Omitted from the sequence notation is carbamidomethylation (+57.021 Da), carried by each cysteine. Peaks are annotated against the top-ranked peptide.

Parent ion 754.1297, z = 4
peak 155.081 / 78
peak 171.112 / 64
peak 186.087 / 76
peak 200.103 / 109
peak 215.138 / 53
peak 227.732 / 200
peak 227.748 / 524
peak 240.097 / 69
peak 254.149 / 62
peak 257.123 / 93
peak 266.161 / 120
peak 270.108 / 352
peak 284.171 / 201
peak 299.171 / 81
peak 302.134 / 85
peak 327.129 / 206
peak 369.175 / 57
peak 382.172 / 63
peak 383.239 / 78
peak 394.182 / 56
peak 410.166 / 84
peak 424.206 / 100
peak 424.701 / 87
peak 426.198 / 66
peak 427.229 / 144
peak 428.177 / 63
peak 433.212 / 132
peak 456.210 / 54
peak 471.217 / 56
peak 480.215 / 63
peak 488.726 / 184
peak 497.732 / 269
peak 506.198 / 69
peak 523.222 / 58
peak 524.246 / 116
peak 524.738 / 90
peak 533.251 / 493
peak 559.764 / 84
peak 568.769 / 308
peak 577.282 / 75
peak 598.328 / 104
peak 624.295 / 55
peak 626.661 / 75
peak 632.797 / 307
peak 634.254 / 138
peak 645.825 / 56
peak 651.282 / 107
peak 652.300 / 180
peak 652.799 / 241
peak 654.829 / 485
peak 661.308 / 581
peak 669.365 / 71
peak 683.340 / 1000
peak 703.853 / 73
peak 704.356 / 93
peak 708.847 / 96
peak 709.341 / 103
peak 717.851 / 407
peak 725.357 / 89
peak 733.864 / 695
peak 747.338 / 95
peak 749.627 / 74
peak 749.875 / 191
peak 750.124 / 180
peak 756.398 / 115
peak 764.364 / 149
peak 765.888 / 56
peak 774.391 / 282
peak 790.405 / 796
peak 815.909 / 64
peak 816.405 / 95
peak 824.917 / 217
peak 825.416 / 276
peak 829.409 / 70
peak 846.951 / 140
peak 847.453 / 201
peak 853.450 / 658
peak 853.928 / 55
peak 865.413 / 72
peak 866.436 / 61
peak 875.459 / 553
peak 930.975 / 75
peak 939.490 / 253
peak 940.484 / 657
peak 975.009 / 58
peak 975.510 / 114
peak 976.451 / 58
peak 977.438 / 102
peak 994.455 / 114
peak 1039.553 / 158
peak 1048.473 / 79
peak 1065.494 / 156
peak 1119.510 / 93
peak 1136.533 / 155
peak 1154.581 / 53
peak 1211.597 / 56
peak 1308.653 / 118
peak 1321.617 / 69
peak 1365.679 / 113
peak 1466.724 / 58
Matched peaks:
284.171 → y2 +HK
383.239 → y3 +V
598.328 → y5 +SQ
669.365 → y6 +A
756.398 → y7 +S
853.450 → y8 +P
427.229 → y8++
940.484 → y9 +S
1039.553 → y10 +V
1154.581 → y11 +D
1211.597 → y12 +G
1308.653 → y13 +P
654.829 → y13++
1365.679 → y14 +G
683.340 → y14++
1466.724 → y15 +T
733.864 → y15++
790.405 → y16++ +L
846.951 → y17++ +I
875.459 → y18++ +G
939.490 → y19++ +Q
626.661 → y19+++
975.009 → y20++ +A
257.123 → b2 +QQ
394.182 → b3 +H
523.222 → b4 +E
651.282 → b5 +Q
764.364 → b6 +L
865.413 → b7 +T
433.212 → b7++
994.455 → b8 +E
497.732 → b8++
1065.494 → b9 +A
533.251 → b9++
1136.533 → b10 +A
568.769 → b10++
632.797 → b11++ +Q
1321.617 → b12 +G
661.308 → b12++
717.851 → b13++ +I
774.391 → b14++ +L
824.917 → b15++ +T
266.161 → y2-H2O
645.825 → y13-H2O++
725.357 → y15-NH3++
930.975 → y19-NH3++
240.097 → b2-NH3
506.198 → b4-NH3
634.254 → b5-NH3
747.338 → b6-NH3
424.206 → b7-H2O++
424.701 → b7-NH3++
976.451 → b8-H2O
977.438 → b8-NH3
488.726 → b8-H2O++
1048.473 → b9-NH3
524.246 → b9-H2O++
524.738 → b9-NH3++
1119.510 → b10-NH3
559.764 → b10-H2O++
652.300 → b12-H2O++
652.799 → b12-NH3++
708.847 → b13-H2O++
709.341 → b13-NH3++
815.909 → b15-H2O++
816.405 → b15-NH3++
749.627 → precursor-H2O++++
749.875 → precursor-NH3++++
155.081 → GP internal
171.112 → GI internal
186.087 → QG internal
200.103 → AQ internal
215.138 → LT internal
270.108 → PGD internal
299.171 → QGI internal
302.134 → TEA internal
327.129 → GPGD internal
369.175 → PGDV internal
456.210 → PGDVS internal
471.217 → PSASQ internal
750.124 → precursor-NH3++++ isotope
825.416 → b15++ isotope
847.453 → y17++ isotope
975.510 → y20++ isotope
Candidate: QQHEQLTEAAQGILTGPGDVSPSASQVHK
Conf.: confident, 99%
Stretches of unproven order: S25-Q26, H28-K29

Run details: The proteins had been digested by trypsin. The fragmentation method was HCD.